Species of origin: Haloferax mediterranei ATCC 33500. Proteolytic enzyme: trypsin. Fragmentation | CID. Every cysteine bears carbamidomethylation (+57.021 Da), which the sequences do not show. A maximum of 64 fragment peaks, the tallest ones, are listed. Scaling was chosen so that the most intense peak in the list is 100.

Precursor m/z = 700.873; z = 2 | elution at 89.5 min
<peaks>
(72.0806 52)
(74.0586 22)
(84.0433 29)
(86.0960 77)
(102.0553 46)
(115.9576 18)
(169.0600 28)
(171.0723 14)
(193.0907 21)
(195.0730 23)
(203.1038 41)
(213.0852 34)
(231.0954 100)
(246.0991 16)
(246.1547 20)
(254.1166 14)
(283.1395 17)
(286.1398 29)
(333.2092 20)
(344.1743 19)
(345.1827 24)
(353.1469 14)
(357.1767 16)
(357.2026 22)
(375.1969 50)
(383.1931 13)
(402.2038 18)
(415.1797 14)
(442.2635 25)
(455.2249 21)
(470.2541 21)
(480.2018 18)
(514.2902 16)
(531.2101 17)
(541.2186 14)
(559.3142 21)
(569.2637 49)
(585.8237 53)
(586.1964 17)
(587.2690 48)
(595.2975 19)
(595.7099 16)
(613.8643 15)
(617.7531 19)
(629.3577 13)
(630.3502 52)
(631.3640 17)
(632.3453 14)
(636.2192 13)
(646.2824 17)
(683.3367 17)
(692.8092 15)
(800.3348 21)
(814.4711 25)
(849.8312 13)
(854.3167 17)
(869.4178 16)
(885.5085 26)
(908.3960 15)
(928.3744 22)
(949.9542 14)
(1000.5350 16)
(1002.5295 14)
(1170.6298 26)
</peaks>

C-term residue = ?
Arginine (R)

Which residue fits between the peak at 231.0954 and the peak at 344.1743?
Here the gap is 113.0789, a match for leucine or isoleucine (L/I) with its residue mass of 113.0841.

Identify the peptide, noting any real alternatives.
TELGDAIAALAEAR
Probability correct: 0.99

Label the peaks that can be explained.
- a1+, 74.0586
- Imm-E-H2O, 84.0433
- Imm-L/I, 86.0960
- Imm-E, 102.0553
- a2+, 203.1038
- b2-H2O+, 213.0852
- b2+, 231.0954
- y2+, 246.1547
- internal LGD, 286.1398
- b3+, 344.1743
- internal LGDA, 357.1767
- y3+, 375.1969
- b4-H2O+, 383.1931
- internal ELGD, 415.1797
- y5+, 559.3142
- y12++, 585.8237
- b6+, 587.2690
- y6+, 630.3502
- y8+, 814.4711
- y9+, 885.5085
- y10+, 1000.5350
- y12+, 1170.6298